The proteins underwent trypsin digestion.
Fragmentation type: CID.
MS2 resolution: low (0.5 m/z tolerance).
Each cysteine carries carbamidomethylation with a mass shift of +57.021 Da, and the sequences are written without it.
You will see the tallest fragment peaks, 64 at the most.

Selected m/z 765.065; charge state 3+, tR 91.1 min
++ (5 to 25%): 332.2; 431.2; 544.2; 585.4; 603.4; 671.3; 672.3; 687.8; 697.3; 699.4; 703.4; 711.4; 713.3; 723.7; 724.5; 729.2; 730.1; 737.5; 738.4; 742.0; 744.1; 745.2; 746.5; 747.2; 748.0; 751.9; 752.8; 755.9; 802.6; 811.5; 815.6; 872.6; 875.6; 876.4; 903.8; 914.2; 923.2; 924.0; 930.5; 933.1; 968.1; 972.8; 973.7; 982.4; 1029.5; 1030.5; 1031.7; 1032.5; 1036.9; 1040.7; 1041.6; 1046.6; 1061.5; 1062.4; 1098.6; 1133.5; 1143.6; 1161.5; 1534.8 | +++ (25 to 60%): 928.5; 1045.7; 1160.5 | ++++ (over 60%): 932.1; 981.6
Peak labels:
- y3 +QGK, 332.2
- y4 +V, 431.2
- y5 +L, 544.2
- y6 +Q, 672.3
- y8 +LS, 872.6
- y11 +GGF, 1133.5
- b7, 671.3
- b11, 1061.5
- b12 +V, 1160.5
- b15++ +GGF, 711.4
- b16 +L, 1534.8
- b17++ +S, 811.5
- b18++ +Q, 875.6
- b19++ +L, 932.1
- b20++ +V, 981.6
- b21++ +Q, 1045.7
- b11 isotope, 1062.4
- b12 isotope, 1161.5
Matches:
1. LVDTNGAGDAFVGGFLSQLVQGK (prob. 99%)
Formula: C102H161N27O33
Theoretical neutral mass: 2292.1750 Da
Residues whose order the peaks leave open: L1-A7, G8-F11, G13-F15, G22-K23